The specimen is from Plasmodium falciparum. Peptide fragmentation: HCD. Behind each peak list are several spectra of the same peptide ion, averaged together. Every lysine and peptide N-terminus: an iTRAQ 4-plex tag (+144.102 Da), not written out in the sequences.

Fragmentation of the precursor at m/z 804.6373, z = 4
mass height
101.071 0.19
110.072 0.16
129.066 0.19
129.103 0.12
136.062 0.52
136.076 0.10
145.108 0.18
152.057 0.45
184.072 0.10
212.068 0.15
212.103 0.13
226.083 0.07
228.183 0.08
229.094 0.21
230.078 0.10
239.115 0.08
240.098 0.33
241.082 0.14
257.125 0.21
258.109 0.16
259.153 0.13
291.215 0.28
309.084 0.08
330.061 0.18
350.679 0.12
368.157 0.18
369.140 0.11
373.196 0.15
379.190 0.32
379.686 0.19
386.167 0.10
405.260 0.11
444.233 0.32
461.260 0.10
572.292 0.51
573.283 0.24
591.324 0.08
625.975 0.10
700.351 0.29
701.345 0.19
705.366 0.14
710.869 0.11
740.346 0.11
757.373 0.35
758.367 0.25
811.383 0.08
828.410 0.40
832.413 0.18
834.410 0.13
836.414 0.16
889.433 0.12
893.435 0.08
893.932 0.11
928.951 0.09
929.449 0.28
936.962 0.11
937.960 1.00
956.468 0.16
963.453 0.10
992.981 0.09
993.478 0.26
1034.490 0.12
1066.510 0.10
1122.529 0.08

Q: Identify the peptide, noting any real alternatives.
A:
- NNAQQGAQQEQPNNENKAEENKDNA, near certain

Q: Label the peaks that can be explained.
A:
101.071  immonium Q
129.066  internal GA
145.108  whole tag
212.103  internal PN
229.094  internal NN
230.078  internal DN
240.098  internal QE-H2O
257.125  internal QQ
258.109  internal QE
259.153  b1
368.157  internal QQE-H2O
373.196  b2
386.167  internal QQE
444.233  b3
572.292  b4
591.324  y4
700.351  b5
701.345  b5 iso1
705.366  y5
710.869  y10++
740.346  b6-NH3
757.373  b6
758.367  b6 iso1
811.383  b7-NH3
828.410  b7
832.413  y12++
834.410  y6
889.433  y13++
928.951  y14-H2O++
929.449  y14-NH3++
937.960  y14++
956.468  b8
963.453  y7
992.981  y15-H2O++
993.478  y15-NH3++
1034.490  y8
1066.510  y16++

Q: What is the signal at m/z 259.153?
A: The identity of the m/z 259.153 peak is b1: the first residue (N), charge 1+.

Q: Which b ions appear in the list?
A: b1, b2, b3, b4, b5, b6, b7 and b8.

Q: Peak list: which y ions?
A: y4, y5, y6, y7, y8, y10, y12, y13, y14 and y16.